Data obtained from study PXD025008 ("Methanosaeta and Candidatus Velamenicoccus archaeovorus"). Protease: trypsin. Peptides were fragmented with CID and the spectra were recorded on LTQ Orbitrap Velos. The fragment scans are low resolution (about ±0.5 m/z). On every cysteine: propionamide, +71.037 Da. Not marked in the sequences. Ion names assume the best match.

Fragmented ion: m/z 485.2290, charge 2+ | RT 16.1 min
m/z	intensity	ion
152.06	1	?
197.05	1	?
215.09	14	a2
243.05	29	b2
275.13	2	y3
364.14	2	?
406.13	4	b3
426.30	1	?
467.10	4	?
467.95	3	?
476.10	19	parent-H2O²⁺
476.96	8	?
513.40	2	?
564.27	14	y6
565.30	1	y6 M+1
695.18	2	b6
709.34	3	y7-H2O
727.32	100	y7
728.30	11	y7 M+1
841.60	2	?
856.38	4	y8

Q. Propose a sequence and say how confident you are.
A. LEYSSDAGK
Posterior probability: 99%
Other possibilities: n/a

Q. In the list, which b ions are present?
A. b2, b3 and b6.